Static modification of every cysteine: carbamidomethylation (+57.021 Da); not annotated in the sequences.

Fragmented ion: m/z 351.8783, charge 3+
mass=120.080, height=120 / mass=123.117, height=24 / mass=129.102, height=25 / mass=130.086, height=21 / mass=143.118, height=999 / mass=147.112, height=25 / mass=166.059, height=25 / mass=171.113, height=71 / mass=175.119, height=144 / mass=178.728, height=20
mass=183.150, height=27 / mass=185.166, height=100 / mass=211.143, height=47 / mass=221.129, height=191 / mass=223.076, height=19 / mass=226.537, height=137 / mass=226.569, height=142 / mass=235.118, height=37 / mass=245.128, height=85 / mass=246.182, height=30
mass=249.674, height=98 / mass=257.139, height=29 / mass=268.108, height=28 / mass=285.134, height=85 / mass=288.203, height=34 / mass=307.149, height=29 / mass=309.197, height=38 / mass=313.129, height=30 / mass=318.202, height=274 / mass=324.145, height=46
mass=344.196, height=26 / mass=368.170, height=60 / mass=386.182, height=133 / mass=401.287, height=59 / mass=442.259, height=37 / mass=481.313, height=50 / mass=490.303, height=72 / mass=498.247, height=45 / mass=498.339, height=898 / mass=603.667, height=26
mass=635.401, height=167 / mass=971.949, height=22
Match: GITFHPLIR
P(correct): 0.99
PTMs: none
Calculated mass: 1052.6131 Da
Precursor error: -0.0 ppm
Share of listed intensity explained: 74%
Bond coverage: 6 of 8
Protein: UDP-N-acetylglucosamine 2-epimerase (Ferpe_0106, H9U9S5)
Stretches of unproven order: G1-I2, T3-F4
Matched peaks: a_2 = 143.12, y_4 = 498.34, y_5++ = 318.20, y_5 = 635.40, y_1 = 175.12, int TFH = 386.18, immonium F = 120.08, y_4++ = 249.67, int FH = 285.13, b_2 = 171.11, int TFH-H2O = 368.17, y_3 = 401.29, y_4-NH3 = 481.31, int PL = 211.14, int HP = 235.12, y_7++ = 442.26, y_2 = 288.20, int FH-CO = 257.14, int PL-CO = 183.15

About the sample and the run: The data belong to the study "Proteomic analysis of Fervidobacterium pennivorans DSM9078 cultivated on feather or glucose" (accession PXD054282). The sample under study is from Fervidobacterium pennivorans DSM 9078. Digestion was done with trypsin. The spectra were recorded on Orbitrap Exploris 480.